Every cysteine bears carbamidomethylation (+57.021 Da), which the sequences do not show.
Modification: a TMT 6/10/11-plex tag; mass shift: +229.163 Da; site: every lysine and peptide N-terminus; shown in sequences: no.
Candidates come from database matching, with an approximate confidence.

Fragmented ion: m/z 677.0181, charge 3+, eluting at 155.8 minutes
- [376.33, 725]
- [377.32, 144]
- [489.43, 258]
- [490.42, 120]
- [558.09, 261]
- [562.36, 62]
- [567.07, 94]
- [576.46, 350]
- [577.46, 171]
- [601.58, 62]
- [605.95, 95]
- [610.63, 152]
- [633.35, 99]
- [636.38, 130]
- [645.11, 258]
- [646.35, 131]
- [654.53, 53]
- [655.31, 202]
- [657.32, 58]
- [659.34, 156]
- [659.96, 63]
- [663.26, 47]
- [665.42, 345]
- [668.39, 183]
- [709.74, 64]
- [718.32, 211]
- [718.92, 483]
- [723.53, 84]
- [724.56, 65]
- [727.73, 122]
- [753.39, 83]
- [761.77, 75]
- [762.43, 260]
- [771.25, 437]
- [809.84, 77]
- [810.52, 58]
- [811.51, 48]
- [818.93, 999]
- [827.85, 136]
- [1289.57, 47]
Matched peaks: 376.33 = y1 | 489.43 = y2 | 576.46 = y3 | 723.53 = y4 | 810.52 = y5 | 1289.57 = y10 | 753.39 = y12^2 | 567.07 = b8^2 | 610.63 = b9^2 | 727.73 = b11^2 | 771.25 = b12^2 | 827.85 = b13^2 | 636.38 = y10-18^2 | 558.09 = b8-18^2 | 601.58 = b9-18^2 | 718.32 = b11-18^2 | 761.77 = b12-18^2 | 645.11 = b10-18^2 or y10^2 | 377.32 = y1+i | 577.46 = y3+i
ID: MYTDGSTFSSFSLK
Estimated probability: 0.99
Formula: C86[13C]8H143N17[15N]2O28S; Error: +2.2 ppm; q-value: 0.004; Taxon: Homo sapiens

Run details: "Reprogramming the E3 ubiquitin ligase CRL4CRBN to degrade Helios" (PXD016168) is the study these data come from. The sample analysed here came from Homo sapiens. Conditions of this sample: run type: fraction series; strain: Jurkat; material: cells; health: T-cell acute lymphoblastic leukemia cell line; time: 4 hours; tmt channels: vehicle (DMSO) x3, ALV1 1 µM, ALV2 1 µM; fraction: 10. Proteolysis was carried out with trypsin. These are CID spectra acquired on Orbitrap Fusion Lumos. Low-resolution MS/MS; allow 0.5 m/z on fragment masses.